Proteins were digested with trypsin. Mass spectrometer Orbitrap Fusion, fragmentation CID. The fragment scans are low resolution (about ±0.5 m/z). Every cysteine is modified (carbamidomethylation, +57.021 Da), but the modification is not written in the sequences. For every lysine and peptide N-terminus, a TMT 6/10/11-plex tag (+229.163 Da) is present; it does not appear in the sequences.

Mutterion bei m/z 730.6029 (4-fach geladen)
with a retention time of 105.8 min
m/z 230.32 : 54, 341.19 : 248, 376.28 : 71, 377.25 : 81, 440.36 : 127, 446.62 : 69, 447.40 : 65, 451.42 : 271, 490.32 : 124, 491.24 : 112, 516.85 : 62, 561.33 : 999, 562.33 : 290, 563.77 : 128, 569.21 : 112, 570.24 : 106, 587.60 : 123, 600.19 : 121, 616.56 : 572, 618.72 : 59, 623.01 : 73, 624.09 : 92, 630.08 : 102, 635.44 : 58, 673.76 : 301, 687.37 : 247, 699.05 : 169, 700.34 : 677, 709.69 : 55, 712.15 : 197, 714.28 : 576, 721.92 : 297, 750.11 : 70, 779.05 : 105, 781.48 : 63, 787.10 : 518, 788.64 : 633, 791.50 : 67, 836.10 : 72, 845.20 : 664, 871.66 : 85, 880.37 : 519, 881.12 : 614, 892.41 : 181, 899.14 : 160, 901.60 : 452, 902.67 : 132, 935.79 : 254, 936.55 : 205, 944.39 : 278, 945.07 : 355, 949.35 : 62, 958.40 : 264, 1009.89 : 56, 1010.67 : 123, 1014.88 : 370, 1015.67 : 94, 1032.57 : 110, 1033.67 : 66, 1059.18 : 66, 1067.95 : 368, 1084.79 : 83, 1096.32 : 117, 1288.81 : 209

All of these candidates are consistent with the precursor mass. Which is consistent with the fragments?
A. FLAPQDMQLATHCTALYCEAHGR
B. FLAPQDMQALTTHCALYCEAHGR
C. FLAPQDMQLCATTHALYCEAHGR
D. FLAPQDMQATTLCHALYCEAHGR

B (FLAPQDMQALTTHCALYCEAHGR). For the b and y ions, the match counts are 24 for A, 26 for B, 21 for C and 24 for D.

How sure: very strong, 99%
Assigned peaks:
377.25,b1
440.36,y4
446.62,y7²⁺
451.42,b6²⁺
490.32,b2
516.85,b7²⁺
561.33,b3
562.33,b3 iso1
563.77,y14³⁺
569.21,y5
587.60,y15³⁺
616.56,b9²⁺
618.72,y10²⁺
630.08,y16³⁺
673.76,y17³⁺
687.37,y11²⁺
712.15,y18³⁺ or y6-NH3
714.28,b11-H2O²⁺
787.10,y20³⁺
788.64,y13²⁺
836.10,y14-H2O²⁺
845.20,y14²⁺
880.37,y15²⁺
892.41,y7
901.60,b6
902.67,b6 iso1
944.39,y16²⁺
958.40,b15²⁺
1009.89,y17²⁺
1014.88,b16²⁺
1032.57,b7
1033.67,b7 iso1
1067.95,y18²⁺
1096.32,b17²⁺